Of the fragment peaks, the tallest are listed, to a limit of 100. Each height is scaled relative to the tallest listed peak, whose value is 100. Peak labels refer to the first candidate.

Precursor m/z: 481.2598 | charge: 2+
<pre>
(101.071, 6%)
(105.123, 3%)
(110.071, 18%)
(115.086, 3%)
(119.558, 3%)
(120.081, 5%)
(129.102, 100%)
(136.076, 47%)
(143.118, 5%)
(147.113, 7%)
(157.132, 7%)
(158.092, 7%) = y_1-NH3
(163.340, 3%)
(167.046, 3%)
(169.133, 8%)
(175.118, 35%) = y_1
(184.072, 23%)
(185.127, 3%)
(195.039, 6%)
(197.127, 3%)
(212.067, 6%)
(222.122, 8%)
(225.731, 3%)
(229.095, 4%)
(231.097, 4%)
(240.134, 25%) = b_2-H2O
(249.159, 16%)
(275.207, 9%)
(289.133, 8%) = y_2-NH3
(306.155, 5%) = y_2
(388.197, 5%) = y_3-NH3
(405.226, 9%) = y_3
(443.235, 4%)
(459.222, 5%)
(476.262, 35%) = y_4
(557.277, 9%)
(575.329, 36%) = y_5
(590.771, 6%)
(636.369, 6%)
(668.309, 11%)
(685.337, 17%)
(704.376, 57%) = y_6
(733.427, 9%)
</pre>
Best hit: EKEVAVMR (prob. 0.99)
Chemical formula: C40H72N12O13S
Calculated monoisotopic mass: 960.5063 Da
Precursor error: -1.3 ppm
Bond coverage: 6 of 7
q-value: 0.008
Protein match: CpXC domain-containing protein (HMPREF9195_01897, A0AA87NP76)
Residues: 169-176

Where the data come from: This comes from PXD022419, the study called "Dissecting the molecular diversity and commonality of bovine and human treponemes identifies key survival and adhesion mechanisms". Sample details: material: cell pellet. Proteins were proteolysed with trypsin. The mass spectrometer was Q Exactive.